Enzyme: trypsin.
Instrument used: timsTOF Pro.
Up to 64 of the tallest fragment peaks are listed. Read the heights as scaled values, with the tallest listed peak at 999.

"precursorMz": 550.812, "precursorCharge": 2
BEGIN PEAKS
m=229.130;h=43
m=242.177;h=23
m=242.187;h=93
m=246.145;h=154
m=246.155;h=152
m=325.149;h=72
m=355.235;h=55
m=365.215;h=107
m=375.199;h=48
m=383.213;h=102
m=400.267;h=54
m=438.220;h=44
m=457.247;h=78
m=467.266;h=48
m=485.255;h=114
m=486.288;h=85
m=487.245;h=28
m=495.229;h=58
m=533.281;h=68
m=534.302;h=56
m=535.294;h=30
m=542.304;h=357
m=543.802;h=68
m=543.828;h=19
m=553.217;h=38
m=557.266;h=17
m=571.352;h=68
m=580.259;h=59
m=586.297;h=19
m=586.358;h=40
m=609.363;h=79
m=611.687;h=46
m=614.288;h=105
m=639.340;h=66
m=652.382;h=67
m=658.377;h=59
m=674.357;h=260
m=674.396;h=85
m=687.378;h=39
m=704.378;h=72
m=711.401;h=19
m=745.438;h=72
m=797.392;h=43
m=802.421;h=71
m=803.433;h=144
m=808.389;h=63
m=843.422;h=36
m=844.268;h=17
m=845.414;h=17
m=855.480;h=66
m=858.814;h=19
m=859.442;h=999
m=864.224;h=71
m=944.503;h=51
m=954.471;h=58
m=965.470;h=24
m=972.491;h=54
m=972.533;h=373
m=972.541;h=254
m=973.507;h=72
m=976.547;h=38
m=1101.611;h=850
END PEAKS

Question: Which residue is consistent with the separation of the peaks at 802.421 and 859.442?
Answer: Gap 57.021: glycine (G), residue mass 57.021.

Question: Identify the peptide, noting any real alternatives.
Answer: KLGQWLEAR
Match confidence: 99%

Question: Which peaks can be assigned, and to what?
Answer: 859.44: y(7), 972.53: y(8), 542.30: precursor-17^2, 674.36: y(5), 246.16: y(2), 485.26: internal LGQW, 242.19: b(2), 802.42: y(6), 855.48: b(7), 375.20: y(3), 229.13: y(2)-17

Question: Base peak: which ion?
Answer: The ion y(7) gives the peak at m/z 859.442; it corresponds to the last 7 residues (GQWLEAR), charge 1+.

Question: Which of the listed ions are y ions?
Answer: y2, y3, y5, y6, y7 and y8.

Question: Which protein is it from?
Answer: SAM-dependent methyltransferase (CCNA_02530, A0A0H3CA07), residues 168 to 176.

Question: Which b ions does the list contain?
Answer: b2 and b7.